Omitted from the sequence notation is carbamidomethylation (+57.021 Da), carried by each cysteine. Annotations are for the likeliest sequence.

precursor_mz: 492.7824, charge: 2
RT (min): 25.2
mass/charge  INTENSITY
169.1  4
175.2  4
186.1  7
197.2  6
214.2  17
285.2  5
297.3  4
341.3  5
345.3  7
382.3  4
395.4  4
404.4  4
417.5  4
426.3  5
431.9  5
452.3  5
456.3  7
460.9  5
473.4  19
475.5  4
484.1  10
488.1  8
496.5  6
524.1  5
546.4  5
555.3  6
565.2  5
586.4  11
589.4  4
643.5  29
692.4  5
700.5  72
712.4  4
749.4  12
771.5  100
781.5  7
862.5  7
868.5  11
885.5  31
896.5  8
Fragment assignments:
y1+ 175.2
y3+ 345.3
y4+ 473.4
y5+ 586.4
y6+ 643.5
y7+ 700.5
y8+ 771.5
y9+ 885.5
b2+ 214.2
b3+ 285.2
y4-NH3+ 456.3
y9-NH3+ 868.5
b2-NH3+ 197.2
b5-NH3+ 382.3
a2+ 186.1
precursor-H2O++ 484.1
Ranked matches:
* VNAGGLQVAR, 99%
Chemical formula: C41H73N15O13
Calculated monoisotopic mass: 983.5512 Da
Precursor mass error: -1.0 ppm
Neutral mass: 983.550 Da
Residues whose order the peaks leave open: V8-A9

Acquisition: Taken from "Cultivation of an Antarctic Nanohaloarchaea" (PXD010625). Recorded for this sample: run type: fraction series; organism: Candidatus Nanohaloarchaeum antarcticus with Halorubrum lacusprofundi (enrichment co-culture); material: cells (whole cell protein extract); extract: SDS-PAGE gel slice, in-gel trypsin digest; fraction: gel slice 52-95 kDa. Peptides were generated by digestion with trypsin. Measurements were performed with Orbitrap Fusion Lumos as the instrument. MS2 resolution: low (0.5 m/z tolerance).